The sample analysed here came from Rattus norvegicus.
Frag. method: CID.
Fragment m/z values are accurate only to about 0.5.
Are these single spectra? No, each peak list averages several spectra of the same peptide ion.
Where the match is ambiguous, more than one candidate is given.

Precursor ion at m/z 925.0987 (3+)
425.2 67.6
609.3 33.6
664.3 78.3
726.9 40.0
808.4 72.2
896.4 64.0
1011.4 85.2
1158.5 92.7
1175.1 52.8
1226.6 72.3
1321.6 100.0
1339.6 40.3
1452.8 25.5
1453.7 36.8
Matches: {"LGIYGC[Carbamidomethyl]PYTSNILYFDGDDAISYR": 0.90}
Modified residues: carbamidomethylation on C6
Chemical formula: C126H181N29O40S
Calculated mass: 2772.2741 Da
Matched intensity: 96%
Protein: Contactin-associated protein 1 (Cntnap1, P97846)
Taxon: Rattus norvegicus
Explained peaks:
425.2 67.6 y3
609.3 33.6 y5
664.3 78.3 b6
726.9 40.0 b13^2+
808.4 72.2 b14^2+
896.4 64.0 y8
1011.4 85.2 y9
1158.5 92.7 y10
1175.1 52.8 b21^2+
1226.6 72.3 b11
1321.6 100.0 y11
1339.6 40.3 b12
1452.8 25.5 b13
1453.7 36.8 ?